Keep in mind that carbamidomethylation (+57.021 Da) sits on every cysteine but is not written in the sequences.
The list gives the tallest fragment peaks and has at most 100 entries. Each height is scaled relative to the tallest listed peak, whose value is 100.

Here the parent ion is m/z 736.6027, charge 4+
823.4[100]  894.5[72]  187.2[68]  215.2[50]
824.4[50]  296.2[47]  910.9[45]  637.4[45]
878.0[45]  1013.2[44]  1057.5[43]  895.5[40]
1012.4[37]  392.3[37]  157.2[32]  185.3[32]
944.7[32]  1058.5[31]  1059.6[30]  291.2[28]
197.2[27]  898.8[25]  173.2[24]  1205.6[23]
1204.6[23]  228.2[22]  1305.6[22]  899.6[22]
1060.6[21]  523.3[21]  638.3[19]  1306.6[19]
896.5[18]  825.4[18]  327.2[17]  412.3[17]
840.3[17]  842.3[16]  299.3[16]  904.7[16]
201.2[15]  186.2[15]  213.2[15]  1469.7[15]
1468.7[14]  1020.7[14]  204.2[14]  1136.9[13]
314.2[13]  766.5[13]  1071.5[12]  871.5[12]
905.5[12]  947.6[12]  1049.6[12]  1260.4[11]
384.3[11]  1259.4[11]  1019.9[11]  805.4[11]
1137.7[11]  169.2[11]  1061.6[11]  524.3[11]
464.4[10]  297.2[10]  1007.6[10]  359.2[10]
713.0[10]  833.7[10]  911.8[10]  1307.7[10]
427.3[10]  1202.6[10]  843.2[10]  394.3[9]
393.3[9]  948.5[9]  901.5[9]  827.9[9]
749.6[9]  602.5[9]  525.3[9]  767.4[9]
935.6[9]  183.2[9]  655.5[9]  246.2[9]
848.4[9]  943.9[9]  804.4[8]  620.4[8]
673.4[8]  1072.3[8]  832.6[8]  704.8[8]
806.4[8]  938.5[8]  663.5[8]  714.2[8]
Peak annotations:
* 204.2 = y2
* 291.2 = y3
* 392.3 = y4
* 523.3 = y5
* 637.4 = y6
* 766.5 = y7
* 823.4 = y8
* 412.3 = y8^2
* 894.5 = y9
* 1057.5 = y10
* 1204.6 = y11
* 1305.6 = y12
* 1468.7 = y13
* 1136.9 = y20^2
* 1259.4 = y22^2
* 215.2 = b2
* 427.3 = b4
* 943.9 = b16^2
* 620.4 = y6-17
* 805.4 = y8-18
* 197.2 = b2-18
* 296.2 = b3-18
* 187.2 = a2
* 393.3 = y4 13C
* 638.3 = y6 13C
* 824.4 = y8 13C
* 895.5 = y9 13C
* 1058.5 = y10 13C
* 1306.6 = y12 13C
* 1469.7 = y13 13C
Candidate sequences:
#1 LTVLNMMKDDEGKYTFYAGENMTSGK | 90%
Mods: none
Elemental formula: C127H199N31O43S3
Bonds covered: 15 of 25
Protein: Titin (TTN, Q8WZ42)
Protein positions: 2589-2614
Organism: Homo sapiens
Neutral mass: 2942.382 Da
Order not shown by the fragments: L1-T2, V3-L4, N5-M6, M7-K13, G25-K26

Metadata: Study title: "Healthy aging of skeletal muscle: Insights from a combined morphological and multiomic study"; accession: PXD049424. Species of origin: Homo sapiens. Conditions of this sample: material: skeletal muscle biopsy; clinical group: healthy (no neuromuscular disorder); extract: whole tissue protein lysate, tryptic digest. The proteins underwent trypsin digestion. The mass spectrometer used was Orbitrap Fusion Lumos, with HCD as the fragmentation method. The fragment scans are low resolution (about ±0.5 m/z).